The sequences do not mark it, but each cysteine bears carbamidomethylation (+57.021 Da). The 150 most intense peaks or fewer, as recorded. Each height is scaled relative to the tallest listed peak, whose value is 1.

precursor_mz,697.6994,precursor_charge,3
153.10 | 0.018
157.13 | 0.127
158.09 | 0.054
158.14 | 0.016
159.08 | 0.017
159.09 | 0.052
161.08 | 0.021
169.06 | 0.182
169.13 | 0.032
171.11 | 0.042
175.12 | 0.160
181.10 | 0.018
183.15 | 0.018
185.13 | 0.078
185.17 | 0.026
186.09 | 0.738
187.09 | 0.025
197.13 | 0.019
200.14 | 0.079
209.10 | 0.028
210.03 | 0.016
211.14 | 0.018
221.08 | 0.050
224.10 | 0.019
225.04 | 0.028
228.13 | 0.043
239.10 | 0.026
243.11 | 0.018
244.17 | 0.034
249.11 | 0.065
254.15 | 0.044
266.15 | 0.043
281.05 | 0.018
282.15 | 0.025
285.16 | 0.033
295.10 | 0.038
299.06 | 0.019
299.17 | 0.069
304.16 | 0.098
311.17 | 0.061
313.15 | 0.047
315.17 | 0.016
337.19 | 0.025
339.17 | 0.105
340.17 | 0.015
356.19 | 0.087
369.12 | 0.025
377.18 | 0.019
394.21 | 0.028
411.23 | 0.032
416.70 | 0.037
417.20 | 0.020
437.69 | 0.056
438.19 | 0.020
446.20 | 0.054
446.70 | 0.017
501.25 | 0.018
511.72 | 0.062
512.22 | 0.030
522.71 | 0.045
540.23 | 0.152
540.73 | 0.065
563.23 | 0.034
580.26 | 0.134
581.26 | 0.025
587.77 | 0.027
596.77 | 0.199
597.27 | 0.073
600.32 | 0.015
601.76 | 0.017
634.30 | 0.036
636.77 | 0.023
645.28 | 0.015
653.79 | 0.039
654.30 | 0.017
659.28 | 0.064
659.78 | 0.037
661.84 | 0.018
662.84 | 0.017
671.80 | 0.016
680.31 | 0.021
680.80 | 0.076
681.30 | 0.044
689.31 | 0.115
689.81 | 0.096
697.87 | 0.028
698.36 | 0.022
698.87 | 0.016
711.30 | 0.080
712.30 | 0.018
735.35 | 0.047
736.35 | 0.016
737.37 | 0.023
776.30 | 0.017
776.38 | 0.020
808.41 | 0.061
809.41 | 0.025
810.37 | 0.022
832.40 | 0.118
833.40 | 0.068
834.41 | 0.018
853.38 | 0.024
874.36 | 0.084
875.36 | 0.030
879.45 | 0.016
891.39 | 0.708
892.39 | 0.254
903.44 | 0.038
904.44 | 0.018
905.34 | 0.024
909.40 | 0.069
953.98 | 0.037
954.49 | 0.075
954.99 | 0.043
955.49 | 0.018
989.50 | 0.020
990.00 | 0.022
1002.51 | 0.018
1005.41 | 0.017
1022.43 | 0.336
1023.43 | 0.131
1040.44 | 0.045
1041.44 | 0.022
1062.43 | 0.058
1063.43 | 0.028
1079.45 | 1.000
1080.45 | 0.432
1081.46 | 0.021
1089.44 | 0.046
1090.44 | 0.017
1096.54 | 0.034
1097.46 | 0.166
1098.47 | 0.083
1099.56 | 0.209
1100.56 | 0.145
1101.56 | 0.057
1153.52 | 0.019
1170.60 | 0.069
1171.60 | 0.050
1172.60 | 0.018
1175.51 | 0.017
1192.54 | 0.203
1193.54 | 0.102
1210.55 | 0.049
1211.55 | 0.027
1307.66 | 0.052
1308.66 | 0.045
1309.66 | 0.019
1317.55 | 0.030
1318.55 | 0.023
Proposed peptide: LASGGLWVHAPVAPTAECVR
Probability: 99%
Formula: C93H147N27O26S
Monoisotopic mass: 2090.0731 Da
Error: +1.5 ppm
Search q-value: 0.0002
Observed mass: 2090.076 Da
Peak assignments:
157.13: a2
158.09: y1-NH3
158.14: a2 13C
159.09: imm W
175.12: y1
185.13: b2
244.17: a3
254.15: b3-H2O
311.17: b4-H2O
416.70: y7++
417.20: y7++ 13C
634.30: y5
735.35: y6
736.35: y6 13C
832.40: y7
833.40: y7 13C
834.41: y7 13C2
903.44: y8
904.44: y8 13C
953.98: y18++
954.49: y18++ 13C
954.99: y18++ 13C2
955.49: y18++ 13C3
989.50: y19++
990.00: y19++ 13C
1002.51: y9
1099.56: y10
1100.56: y10 13C
1101.56: y10 13C2
1170.60: y11
1171.60: y11 13C
1172.60: y11 13C2
1307.66: y12
1308.66: y12 13C
1309.66: y12 13C2

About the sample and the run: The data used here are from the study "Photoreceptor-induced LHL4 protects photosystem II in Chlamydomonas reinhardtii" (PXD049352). The material is from Chlamydomonas reinhardtii. For digestion, trypsin was used. The spectra were recorded on Orbitrap Exploris 480.